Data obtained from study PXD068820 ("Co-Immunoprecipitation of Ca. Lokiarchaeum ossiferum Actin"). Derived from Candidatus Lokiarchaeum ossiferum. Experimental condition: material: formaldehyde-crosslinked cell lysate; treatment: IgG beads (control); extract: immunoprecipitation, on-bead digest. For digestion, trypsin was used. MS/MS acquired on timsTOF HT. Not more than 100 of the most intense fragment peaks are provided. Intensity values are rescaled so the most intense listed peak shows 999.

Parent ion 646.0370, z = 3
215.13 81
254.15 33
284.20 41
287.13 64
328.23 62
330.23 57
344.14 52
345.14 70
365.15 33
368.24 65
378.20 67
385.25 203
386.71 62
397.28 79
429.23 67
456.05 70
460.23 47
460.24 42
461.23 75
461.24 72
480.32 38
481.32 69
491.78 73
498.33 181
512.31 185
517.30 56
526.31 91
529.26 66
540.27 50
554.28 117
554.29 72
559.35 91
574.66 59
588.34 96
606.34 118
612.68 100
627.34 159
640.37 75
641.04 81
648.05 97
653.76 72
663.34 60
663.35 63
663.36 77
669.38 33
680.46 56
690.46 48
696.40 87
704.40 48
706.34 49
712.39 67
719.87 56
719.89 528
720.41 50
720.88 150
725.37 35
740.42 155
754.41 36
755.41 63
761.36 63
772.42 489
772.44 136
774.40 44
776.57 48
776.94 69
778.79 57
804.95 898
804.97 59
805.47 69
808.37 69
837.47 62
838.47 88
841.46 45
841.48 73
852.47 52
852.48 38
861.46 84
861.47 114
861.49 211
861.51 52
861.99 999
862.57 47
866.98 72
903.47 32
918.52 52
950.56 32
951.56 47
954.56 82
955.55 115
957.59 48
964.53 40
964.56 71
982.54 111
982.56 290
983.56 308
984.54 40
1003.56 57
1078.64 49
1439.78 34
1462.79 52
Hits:
1. TLLGILDDLPIPSKPTDK, confident
Precursor mass error: -1.9 ppm; Backbone bonds with an ion: 10 of 17; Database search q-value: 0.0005; Source protein: Elongation factor 1-alpha (tuf, A0ABY6HQ50); Protein positions: 216-233; Species: Candidatus Lokiarchaeum; Measured neutral mass: 1935.089 Da; Order taken from the database: T1-L2, P10-I11, P12-S13, P15-K18
Ion assignments: 284.20 (int. LLG) | 328.23 (b3) | 378.20 (y7-NH3++) | 385.25 (b4) | 386.71 (y7++) | 397.28 (int. LLGI) | 460.24 (y4) | 480.32 (b5-H2O) | 491.78 (y9++) | 498.33 (b5) | 588.34 (y5) | 640.37 (parent-NH3+++) | 663.35 (y12++) | 719.89 (y13++) | 754.41 (y7-H2O) | 772.42 (y7) | 804.95 (y15++) | 841.46 (b8) | 852.48 (y16-H2O++) | 861.49 (y16++) | 954.56 (b9) | 964.56 (y9-H2O) | 982.56 (y9) | 983.56 (y9 iso1)